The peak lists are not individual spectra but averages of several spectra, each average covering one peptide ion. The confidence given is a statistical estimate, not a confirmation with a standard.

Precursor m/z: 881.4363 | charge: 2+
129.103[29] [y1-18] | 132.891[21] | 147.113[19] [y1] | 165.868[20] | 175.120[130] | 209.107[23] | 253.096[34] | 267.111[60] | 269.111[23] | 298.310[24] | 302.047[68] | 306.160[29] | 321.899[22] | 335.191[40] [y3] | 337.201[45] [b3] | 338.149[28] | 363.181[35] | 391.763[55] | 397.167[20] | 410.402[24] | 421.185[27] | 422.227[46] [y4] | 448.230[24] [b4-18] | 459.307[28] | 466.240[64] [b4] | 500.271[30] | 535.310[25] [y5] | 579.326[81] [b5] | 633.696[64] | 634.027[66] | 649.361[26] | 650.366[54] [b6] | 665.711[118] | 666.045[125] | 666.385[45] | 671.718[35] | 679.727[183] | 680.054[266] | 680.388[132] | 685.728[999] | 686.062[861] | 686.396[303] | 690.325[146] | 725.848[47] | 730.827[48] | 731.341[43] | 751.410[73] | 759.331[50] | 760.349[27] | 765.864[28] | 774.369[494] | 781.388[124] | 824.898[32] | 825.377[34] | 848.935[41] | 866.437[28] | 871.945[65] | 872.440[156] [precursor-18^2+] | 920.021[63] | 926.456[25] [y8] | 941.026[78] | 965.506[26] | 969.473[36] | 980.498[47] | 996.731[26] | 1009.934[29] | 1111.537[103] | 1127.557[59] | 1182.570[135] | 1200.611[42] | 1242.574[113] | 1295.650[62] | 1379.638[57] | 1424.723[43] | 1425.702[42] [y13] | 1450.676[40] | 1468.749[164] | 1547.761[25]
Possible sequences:
1. KAHEIAGEEFN(deam)LSSTK | highly likely
Modifications: deamidation on N11
Formula: C76H120N20O28
Calculated mass: 1760.8581 Da
Bond coverage: 9 of 15
Taxon: Escherichia coli
Residues the ladder does not order: K1-H3, G7-E8, E9-N11, S14-T15
Probably co-isolated: ITPAHDFNDYEVGKR [z=2] - 175.120 -> y1, 459.307 -> y4, 751.410 -> y6, 866.437 -> y7, 980.498 -> y8, 1127.557 -> y9, 1242.574 -> y10, 1379.638 -> y11, 1450.676 -> y12

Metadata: The sample comes from Escherichia coli. Which fragmentation method? HCD.